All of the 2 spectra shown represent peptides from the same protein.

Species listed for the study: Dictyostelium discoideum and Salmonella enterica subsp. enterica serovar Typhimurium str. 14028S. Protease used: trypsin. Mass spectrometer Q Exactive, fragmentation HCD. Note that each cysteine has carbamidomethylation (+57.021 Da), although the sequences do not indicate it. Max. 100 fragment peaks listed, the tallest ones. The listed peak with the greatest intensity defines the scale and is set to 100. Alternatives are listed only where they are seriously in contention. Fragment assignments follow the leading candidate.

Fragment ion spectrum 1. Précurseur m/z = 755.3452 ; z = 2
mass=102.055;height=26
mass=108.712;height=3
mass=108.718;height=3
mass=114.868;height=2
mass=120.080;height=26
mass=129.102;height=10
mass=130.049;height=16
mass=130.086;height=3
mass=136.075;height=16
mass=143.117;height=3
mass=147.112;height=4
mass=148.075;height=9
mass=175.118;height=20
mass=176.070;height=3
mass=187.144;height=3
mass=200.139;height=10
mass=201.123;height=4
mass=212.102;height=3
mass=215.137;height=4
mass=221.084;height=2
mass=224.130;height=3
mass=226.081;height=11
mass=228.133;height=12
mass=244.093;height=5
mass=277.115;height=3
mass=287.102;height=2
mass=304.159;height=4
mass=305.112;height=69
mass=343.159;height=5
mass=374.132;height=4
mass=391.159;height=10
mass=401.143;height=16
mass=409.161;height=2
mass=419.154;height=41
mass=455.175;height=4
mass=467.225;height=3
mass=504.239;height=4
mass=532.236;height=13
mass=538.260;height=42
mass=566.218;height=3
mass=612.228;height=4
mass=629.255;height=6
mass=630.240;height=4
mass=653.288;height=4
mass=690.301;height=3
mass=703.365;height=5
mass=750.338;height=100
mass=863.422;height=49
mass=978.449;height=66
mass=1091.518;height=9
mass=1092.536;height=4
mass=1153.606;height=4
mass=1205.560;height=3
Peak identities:
175.12: y1
304.16: y2
467.23: y3
538.26: y4
653.29: y5
750.34: y6
863.42: y7
978.45: y8
176.07: b1
305.11: b2
419.15: b3
532.24: b4
287.10: b2-H2O
401.14: b3-H2O
629.26: b5-H2O
630.24: b5-NH3
148.08: a1
277.12: a2
391.16: a3
504.24: a4
200.14: NL-CO internal
226.08: EN-H2O internal
228.13: NL internal
244.09: EN internal
343.16: NLD internal
102.06: Imm-E
120.08: Imm-F
136.08: Imm-Y
What it could be:
1. [Formyl]-FENLDLPDAYER, probability 85%

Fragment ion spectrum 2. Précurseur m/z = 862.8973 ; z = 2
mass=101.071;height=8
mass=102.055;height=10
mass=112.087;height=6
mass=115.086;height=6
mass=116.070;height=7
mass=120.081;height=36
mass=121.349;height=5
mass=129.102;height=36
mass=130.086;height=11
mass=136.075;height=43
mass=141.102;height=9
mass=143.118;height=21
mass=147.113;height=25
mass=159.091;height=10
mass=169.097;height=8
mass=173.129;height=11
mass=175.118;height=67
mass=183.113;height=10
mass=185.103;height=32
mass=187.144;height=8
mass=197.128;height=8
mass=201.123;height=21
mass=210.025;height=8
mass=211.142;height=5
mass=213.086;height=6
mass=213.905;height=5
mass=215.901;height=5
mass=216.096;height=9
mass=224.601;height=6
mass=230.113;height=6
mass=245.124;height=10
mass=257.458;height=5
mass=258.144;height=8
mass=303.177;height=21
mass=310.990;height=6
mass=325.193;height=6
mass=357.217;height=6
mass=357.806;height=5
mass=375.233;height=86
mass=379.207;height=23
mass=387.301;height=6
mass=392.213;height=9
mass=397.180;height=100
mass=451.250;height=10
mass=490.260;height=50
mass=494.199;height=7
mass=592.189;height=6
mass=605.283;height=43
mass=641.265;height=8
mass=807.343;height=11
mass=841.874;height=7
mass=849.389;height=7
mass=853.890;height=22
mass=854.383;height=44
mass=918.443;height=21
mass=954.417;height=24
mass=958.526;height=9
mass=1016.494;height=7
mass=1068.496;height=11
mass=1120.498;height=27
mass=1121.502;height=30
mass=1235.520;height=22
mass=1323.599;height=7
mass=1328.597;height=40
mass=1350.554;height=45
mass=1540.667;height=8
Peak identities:
175.12: y1
375.23: y3
490.26: y4
605.28: y5
807.34: y7
954.42: y8
1328.60: y11
1540.67: y13
185.10: b1
397.18: b3
918.44: b7
1120.50: b9
1235.52: b10
1350.55: b11
245.12: y2-NH3
357.22: y3-H2O
494.20: b4-NH3
641.27: b5-NH3
853.89: precursor-H2O^2
854.38: precursor-NH3^2
173.13: IS-CO internal
183.11: IS-H2O internal
201.12: IS internal
213.09: PD internal
112.09: Imm-R-NH3
120.08: Imm-F
1121.50: b9 iso1
What it could be:
1. [Formyl]-RPDNFLFSDDDISR, probability 85%

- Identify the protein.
  Glucose-6-phosphate 1-dehydrogenase (g6pd-1, Q557D2, Dictyostelium discoideum).

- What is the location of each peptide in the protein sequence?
  RPDNFLFSDDDISR (352-365), FENLDLPDAYER (406-417).

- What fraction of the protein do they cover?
  A total of 26 of 497 residues (5%).